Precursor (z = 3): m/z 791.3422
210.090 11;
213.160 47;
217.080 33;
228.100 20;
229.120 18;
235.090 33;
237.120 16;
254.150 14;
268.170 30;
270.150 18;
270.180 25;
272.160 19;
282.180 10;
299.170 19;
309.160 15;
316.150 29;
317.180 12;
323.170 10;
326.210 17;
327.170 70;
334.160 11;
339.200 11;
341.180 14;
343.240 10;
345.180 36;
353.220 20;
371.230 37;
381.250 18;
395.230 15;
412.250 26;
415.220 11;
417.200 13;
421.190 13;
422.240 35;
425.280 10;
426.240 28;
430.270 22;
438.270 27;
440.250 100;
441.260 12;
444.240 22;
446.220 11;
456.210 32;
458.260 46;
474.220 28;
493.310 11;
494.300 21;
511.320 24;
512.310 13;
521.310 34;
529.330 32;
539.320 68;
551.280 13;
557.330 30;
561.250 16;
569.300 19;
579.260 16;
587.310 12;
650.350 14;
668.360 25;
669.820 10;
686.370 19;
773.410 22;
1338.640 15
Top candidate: EKSVDGSESEASDSDYEEALPK - uncertain
Neutral mass: 2371.005 Da
Interpreted peaks:
* 282.18 = int ALP
* 317.18 = a3
* 327.17 = b3-H2O
* 345.18 = b3
* 426.24 = b4-H2O
* 444.24 = b4
* 474.22 = y8-NH3^2
* 539.32 = y5-H2O
* 557.33 = y5
* 668.36 = y6-H2O
* 686.37 = y6

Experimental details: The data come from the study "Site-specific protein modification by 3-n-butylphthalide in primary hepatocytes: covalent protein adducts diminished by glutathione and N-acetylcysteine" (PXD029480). The sample is from Rattus norvegicus. Digestion enzyme: trypsin. Instrument for these spectra: Q Exactive HF-X.